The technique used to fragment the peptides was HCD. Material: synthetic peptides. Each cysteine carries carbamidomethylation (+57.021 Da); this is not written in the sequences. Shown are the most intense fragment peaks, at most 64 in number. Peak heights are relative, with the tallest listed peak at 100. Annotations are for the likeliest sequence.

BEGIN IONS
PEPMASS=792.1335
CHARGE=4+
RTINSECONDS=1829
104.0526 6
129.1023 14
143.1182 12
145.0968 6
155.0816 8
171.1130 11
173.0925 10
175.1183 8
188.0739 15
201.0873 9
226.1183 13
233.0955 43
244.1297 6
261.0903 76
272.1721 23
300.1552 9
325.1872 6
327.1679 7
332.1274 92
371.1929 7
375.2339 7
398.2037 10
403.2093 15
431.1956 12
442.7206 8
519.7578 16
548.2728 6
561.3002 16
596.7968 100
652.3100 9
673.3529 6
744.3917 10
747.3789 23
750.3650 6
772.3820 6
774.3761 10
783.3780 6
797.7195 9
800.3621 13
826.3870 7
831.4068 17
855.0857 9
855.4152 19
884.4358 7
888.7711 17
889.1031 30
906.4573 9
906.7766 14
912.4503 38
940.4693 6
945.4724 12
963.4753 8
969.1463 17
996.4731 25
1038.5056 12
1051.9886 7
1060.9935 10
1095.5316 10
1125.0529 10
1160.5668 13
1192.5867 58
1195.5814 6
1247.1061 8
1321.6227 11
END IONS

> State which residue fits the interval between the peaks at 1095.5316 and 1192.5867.
Observed 97.0551, residue mass 97.0528, matched to proline (P).

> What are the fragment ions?
immonium M: 104.0526
AV-CO internal: 143.1182
AT-CO internal: 145.0968
PG internal: 155.0816
AV internal: 171.1130
AT internal: 173.0925
y(1): 175.1183
EA internal: 201.0873
a(2): 233.0955
y(4)-NH3²⁺: 244.1297
b(2): 261.0903
EAV internal: 300.1552
b(3): 332.1274
EAVA internal: 371.1929
y(3): 375.2339
y(11)³⁺: 398.2037
b(4): 431.1956
y(7)²⁺: 442.7206
y(9)²⁺: 519.7578
y(10)²⁺: 548.2728
y(5): 561.3002
y(11)²⁺: 596.7968
y(12)-H2O²⁺: 652.3100
y(6): 747.3789
y(20)³⁺: 750.3650
y(22)³⁺: 797.7195
y(15)²⁺: 826.3870
y(23)³⁺: 831.4068
y(24)³⁺: 855.0857
y(24)³⁺ iso1: 855.4152
y(7): 884.4358
y(25)³⁺: 888.7711
y(25)³⁺ iso1: 889.1031
y(26)³⁺: 912.4503
y(27)³⁺: 945.4724
y(28)³⁺: 969.1463
y(18)²⁺: 996.4731
y(9): 1038.5056
y(19)-H2O²⁺: 1051.9886
y(19)²⁺: 1060.9935
y(10): 1095.5316
y(20)²⁺: 1125.0529
y(21)²⁺: 1160.5668
y(11): 1192.5867
y(12): 1321.6227

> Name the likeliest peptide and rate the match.
MEAVATATAAKEPDKGCIEPGPGHWGELSR - almost certain, 99%

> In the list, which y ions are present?
y1, y3, y5, y6, y7, y9, y10, y11, y12, y15, y18, y19, y20, y21, y22, y23, y24, y25, y26, y27 and y28.

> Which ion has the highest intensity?
The m/z 596.7968 peak is y(11)²⁺, meaning the last 11 residues (PGPGHWGELSR), charge 2+.